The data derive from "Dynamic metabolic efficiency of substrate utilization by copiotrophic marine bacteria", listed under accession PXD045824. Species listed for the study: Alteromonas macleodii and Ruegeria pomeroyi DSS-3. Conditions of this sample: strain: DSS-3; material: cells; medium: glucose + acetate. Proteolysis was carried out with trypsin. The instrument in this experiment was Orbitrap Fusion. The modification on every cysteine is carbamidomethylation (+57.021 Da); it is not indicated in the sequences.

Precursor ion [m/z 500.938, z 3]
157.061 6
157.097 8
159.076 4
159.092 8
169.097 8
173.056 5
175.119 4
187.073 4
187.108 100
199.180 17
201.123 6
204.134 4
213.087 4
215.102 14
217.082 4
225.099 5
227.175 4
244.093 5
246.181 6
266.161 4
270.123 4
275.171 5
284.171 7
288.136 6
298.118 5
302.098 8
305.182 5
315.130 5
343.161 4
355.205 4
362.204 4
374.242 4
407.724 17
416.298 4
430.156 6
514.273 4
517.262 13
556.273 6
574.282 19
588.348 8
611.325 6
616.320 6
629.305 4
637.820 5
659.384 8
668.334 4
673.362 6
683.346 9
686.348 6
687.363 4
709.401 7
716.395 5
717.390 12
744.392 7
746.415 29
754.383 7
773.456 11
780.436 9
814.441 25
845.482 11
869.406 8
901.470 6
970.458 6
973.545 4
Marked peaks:
746.415,y7
199.180,a2
845.482,y8
659.384,y6
588.348,y5
637.820,y12++
416.298,y3
629.305,y12-NH3++
227.175,b2
973.545,y9
Best candidate: ILDGEQVSAGDRLK (very high, 99%)
Matched intensity: 17%
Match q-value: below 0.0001
Organism: Ruegeria pomeroyi
Measured neutral mass: 1499.792 Da
Order not fixed by the main ion series: D3-E5, G10-D11, R12-K14
Apparently also in the isolation window: QIAENAGVDGAVVAGK, 3+, precursor 500.27. Ions: y2 204.134, y3 275.171, y4 374.242, b5 556.273, y8 716.395